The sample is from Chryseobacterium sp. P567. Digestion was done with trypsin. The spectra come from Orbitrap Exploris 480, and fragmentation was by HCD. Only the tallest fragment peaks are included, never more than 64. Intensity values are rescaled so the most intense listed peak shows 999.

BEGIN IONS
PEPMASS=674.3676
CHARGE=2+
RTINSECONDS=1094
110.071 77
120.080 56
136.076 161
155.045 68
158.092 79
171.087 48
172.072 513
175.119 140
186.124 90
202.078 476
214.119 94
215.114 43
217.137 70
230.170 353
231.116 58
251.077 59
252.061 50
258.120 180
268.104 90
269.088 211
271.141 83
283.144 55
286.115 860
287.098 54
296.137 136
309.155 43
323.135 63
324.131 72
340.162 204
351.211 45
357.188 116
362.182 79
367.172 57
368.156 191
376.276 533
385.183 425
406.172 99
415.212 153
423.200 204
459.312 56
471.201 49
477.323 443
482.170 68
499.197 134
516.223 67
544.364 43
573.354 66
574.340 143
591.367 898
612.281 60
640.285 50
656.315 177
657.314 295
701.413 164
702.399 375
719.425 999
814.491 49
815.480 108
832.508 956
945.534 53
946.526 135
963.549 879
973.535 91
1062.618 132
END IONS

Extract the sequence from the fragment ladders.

The precursor at m/z 674.3676, charge 2+, has a neutral mass of 1346.721 Da.

Stepping through the y ions from the C-terminus, beginning from water plus a proton (19.018):
y1 376.276: +357.258 = K(+229.16)
y2 477.323: +101.047 = T
y3 591.367: +114.044 = N
y4 719.425: +128.058 = Q
y5 832.508: +113.083 = L/I
y6 963.549: +131.041 = M
y7 1062.618: +99.069 = V
Subtracting the last y ion from MH+: 285.11 = unidentified residues

The b ladder begins at 1.007 (a proton) and is read from the N-terminus:
b2 172.072: +171.065 = perhaps G + N (order unknown)
b3 286.115: +114.043 = N
b4 385.183: +99.068 = V
b5 516.223: +131.040 = M

Sequence with mass gaps: {171.065}NVMLQNTK(tmt). I and L are not distinguished.

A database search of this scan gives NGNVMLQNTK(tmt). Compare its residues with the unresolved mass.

171.065 Da is NG, whose residues add up to 171.064.
Peptide mass: 1346.718 Da (calculated).

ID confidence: 99%
Ions assigned: 155.05: b2-NH3; 172.07: b2; 186.12: internal NV-CO; 214.12: internal NV; 230.17: whole tag; 231.12: internal VM; 258.12: a3; 268.10: b3-H2O; 269.09: b3-NH3; 271.14: internal GNV; 286.12: b3; 357.19: a4; 367.17: b4-H2O; 368.16: b4-NH3; 376.28: y1; 385.18: b4; 459.31: y2-H2O; 477.32: y2; 499.20: b5-NH3; 516.22: b5; 573.35: y3-H2O; 574.34: y3-NH3; 591.37: y3; 612.28: b6-NH3; 701.41: y4-H2O; 702.40: y4-NH3; 719.43: y4; 814.49: y5-H2O; 815.48: y5-NH3; 832.51: y5; 945.53: y6-H2O; 946.53: y6-NH3; 963.55: y6; 1062.62: y7